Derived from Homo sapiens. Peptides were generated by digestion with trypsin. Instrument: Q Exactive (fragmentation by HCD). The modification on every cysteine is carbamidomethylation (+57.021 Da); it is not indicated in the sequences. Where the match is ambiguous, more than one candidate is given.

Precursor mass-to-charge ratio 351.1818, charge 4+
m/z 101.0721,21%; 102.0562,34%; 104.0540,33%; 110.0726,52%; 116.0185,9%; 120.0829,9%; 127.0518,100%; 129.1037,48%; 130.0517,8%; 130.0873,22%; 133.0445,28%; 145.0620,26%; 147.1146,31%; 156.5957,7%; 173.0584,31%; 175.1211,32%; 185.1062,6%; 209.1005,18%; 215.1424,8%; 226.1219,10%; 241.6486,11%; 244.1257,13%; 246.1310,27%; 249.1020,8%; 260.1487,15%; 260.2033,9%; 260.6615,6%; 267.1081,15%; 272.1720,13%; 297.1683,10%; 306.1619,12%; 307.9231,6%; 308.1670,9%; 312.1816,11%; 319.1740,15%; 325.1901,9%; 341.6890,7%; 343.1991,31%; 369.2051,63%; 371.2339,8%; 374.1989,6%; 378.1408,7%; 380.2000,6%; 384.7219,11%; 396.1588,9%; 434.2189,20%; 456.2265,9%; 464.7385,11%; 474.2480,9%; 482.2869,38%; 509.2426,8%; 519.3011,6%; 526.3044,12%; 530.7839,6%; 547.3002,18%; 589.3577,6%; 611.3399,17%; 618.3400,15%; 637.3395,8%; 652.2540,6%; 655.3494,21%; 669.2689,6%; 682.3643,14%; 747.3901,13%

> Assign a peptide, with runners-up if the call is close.
DKVMCIEHEIK (near certain)

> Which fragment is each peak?
- 147.11: y1
- 260.20: y2
- 526.30: y4
- 655.35: y5
- 384.72: y6++
- 464.74: y7++
- 343.20: b3
- 474.25: b4
- 129.10: y1-H2O
- 130.09: y1-NH3
- 371.23: y3-H2O
- 637.34: y5-H2O
- 319.17: y5-H2O++
- 226.12: b2-H2O
- 325.19: b3-H2O
- 456.23: b4-H2O
- 380.20: internal IEH
- 396.16: internal EHE
- 509.24: internal IEHE
- 102.06: imm E
- 104.05: imm M
- 110.07: imm H
- 133.04: imm C(cam)

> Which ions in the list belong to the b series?
b3 and b4.

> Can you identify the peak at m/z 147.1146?
m/z 147.1146 is due to y1, that is, the last residue (K), charge 1+.

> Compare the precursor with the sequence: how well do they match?
The m/z calculates to 351.1771, so the error is +13.4 ppm.

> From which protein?
Signal transducer and activator of transcription 1-alpha/beta (STAT1, P42224), residues 151 to 161.